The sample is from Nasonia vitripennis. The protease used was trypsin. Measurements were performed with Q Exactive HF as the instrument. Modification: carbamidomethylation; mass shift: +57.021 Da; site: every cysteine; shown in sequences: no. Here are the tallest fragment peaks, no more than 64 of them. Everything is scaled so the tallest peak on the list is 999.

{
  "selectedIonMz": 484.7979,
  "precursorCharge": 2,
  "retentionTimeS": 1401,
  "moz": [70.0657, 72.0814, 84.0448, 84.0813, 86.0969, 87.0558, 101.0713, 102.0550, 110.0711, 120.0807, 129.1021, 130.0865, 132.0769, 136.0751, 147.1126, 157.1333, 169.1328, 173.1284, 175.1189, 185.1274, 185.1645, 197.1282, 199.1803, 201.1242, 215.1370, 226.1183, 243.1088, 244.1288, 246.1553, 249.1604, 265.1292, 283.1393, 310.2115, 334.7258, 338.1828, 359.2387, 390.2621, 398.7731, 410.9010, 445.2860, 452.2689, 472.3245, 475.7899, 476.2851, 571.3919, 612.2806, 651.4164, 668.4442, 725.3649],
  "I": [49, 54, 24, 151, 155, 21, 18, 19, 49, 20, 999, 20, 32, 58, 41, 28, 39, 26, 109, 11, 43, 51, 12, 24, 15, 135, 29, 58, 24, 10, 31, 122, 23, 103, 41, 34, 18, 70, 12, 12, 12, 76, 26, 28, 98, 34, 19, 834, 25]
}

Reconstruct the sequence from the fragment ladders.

Given a precursor m/z of 484.7979 and a charge of 2+, the neutral mass equals 967.581 Da.

The y series is read from the C-terminus and starts from water plus a proton (19.018):
y1 175.1189: +156.1011 = R
y2 246.1553: +71.0364 = A
y3 359.2387: +113.0834 = L/I
y4 472.3245: +113.0858 = L/I
y5 571.3919: +99.0674 = V
y6 668.4442: +97.0523 = P
MH+ exceeds the last y ion by 300.14, corresponding to unidentified residues

What the steps support is [300.14 Da]PVLLAR; they leave the rest open. L = Leu or Ile.

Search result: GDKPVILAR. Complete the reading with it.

Gap 300.14 -> GDK (300.143)
Calculated mass 967.581 Da; observed 967.581 Da.

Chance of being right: 99%
Ions assigned: y1 at 175.1189; y2 at 246.1553; y3 at 359.2387; y4 at 472.3245; y5 at 571.3919; y6 at 668.4442; y6(2+) at 334.7258; y7(2+) at 398.7731; y6-NH3 at 651.4164; y7-NH3(2+) at 390.2621; b3-H2O at 283.1393; p-H2O(2+) at 475.7899; p-NH3(2+) at 476.2851; internal-LA-CO at 157.1333; internal-PV-CO at 169.1328; internal-LA at 185.1274; internal-PV at 197.1282; internal-DK at 244.1288; internal-PVI at 310.2115; imm P at 70.0657; imm V at 72.0814; imm K-NH3 at 84.0813; imm L/I at 86.0969